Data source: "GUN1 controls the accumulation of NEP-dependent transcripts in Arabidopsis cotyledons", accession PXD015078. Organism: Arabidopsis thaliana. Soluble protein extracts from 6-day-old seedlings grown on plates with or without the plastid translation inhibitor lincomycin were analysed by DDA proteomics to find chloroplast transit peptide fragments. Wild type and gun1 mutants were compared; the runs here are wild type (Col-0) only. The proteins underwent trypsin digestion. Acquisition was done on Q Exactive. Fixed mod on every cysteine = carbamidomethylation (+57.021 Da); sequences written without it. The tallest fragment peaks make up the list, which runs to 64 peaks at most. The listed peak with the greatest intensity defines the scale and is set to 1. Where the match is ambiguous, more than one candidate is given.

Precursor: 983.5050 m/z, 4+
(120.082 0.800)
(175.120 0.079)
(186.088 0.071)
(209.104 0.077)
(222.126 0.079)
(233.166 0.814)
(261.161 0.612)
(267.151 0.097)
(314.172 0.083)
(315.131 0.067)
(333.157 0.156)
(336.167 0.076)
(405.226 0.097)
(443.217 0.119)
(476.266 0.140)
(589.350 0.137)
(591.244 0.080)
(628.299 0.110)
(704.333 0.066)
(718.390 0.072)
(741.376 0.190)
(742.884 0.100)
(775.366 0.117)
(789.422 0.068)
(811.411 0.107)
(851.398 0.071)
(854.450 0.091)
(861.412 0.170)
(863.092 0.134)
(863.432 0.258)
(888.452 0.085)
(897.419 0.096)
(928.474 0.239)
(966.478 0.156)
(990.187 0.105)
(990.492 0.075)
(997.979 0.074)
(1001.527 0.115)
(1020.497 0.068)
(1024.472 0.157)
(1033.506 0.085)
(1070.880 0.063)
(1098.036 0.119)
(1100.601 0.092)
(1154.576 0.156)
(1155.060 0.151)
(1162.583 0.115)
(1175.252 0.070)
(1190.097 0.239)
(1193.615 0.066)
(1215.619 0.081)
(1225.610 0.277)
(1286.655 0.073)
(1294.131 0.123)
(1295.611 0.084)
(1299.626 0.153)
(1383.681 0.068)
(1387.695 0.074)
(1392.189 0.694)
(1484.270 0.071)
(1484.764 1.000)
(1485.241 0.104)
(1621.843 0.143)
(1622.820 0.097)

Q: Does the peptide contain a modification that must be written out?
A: No modifications to list.

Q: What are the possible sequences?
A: LFFGQEEIAIPVHAAIEAACAAHPTADVFINFASFR [very strong]

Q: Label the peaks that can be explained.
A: y13+ at 1484.764, a2+ at 233.166, imm. F at 120.082, y26++ at 1392.189, b2+ at 261.161, y23++ at 1225.610, y24+++ isotope at 863.432, y26+++ at 928.474, y22++ at 1190.097, y6+ at 741.376, internal FGQ at 333.157, y21++ at 1154.576, y14+ at 1621.843, internal PVHAA at 476.266, internal PVHAAI at 589.350, y24+++ at 863.092, y24++ at 1294.131, internal EEIA at 443.217, y20++ at 1098.036, y8+ at 1001.527, y14++ at 811.411, y13++ at 742.884, internal PVHA at 405.226, y9+ at 1100.601, y7+ at 854.450, y19++ at 1033.506, y5++ at 314.172, y10+ at 1215.619, y1+ at 175.120, internal HA at 209.104, internal HPT at 336.167, y12+ at 1387.695, y18++ at 997.979, y11+ at 1286.655, internal GQ at 186.088, b7+ at 851.398, y28++ at 1484.270, y33+++ at 1175.252, y26-NH3++ at 1383.681, internal GQE at 315.131, b6-H2O+ at 704.333